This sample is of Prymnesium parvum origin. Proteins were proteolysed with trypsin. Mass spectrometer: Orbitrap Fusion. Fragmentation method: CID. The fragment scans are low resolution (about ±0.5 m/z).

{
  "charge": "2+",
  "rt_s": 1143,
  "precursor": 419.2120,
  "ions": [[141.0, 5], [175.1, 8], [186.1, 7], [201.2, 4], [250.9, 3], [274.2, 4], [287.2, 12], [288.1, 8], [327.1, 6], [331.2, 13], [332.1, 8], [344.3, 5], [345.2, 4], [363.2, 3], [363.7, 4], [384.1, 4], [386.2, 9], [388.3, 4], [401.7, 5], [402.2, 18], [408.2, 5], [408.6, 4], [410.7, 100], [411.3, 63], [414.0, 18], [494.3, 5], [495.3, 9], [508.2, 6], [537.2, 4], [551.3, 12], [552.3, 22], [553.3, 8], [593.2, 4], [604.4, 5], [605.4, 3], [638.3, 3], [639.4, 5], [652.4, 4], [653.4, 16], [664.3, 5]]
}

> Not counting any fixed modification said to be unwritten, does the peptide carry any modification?
None to report.

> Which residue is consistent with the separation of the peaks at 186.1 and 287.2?
The step is 101.1; threonine (T) has residue mass 101.0 and matches it.

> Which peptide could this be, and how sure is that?
1. GGATGYGVR | 99%

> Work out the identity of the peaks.
y1 175.1, b3 186.1, y2 274.2, b4 287.2, y3 331.2, b5 344.3, y4 494.3, y5 551.3, y6 652.4

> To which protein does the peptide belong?
Cytosol aminopeptidase domain-containing protein (AB1Y20_015781, A0AB34K1E9), residues 1110 to 1118.

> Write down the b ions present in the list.
b3, b4 and b5.